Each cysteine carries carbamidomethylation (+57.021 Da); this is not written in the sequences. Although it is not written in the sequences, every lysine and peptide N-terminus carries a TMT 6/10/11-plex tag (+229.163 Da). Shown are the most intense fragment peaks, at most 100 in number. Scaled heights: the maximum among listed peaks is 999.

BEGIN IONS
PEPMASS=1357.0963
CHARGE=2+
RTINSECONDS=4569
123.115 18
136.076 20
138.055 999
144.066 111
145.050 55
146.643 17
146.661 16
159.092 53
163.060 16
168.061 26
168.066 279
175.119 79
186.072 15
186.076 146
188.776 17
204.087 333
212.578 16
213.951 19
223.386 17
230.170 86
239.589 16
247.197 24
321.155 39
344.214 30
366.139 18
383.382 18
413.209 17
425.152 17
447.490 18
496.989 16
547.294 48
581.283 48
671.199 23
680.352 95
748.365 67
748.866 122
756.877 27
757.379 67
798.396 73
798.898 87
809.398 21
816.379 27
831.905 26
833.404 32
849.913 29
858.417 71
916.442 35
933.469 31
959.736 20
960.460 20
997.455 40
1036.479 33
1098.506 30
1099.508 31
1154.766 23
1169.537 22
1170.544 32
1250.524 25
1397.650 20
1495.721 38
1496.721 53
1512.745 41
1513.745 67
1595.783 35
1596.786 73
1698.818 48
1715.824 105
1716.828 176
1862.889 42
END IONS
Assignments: oxonium HexNAc fragment at 138.06, oxonium HexNAc at 204.09, oxonium HexNAc-2H2O at 168.07, Y1 iso1 at 1716.83, oxonium HexNAc-H2O at 186.08, oxonium HexNAc fragment at 144.07, Y1 at 1715.82, y5 at 680.35, whole tag at 230.17, y1 at 175.12, Y1++ at 858.42, Y0 iso1 at 1513.75, W immonium at 159.09, y4 at 581.28, Y0 at 1512.75, y8 at 997.46, y2-NH3 at 321.16, b6 at 833.40, y9 iso1 at 1099.51, y9 at 1098.51, b1 at 344.21, b6-NH3 at 816.38, Y0++ at 756.88, y10 at 1169.54, y6 at 809.40, Y immonium at 136.08, oxonium HexHexNAc at 366.14
Candidate: NATGMEVGWYR, glycosylated (about 1200 Da of glycan, composition uncertain), probable, 90%
Measured neutral mass: 2712.178 Da

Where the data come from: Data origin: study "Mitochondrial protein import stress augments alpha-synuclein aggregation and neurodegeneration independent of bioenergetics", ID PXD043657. The material is from Mus musculus. The sample: material: spinal cord, Triton X-100 insoluble fraction; extract: 0.5% Triton X-100 insoluble fraction. For digestion, trypsin was used. The instrument used was Orbitrap Fusion Lumos.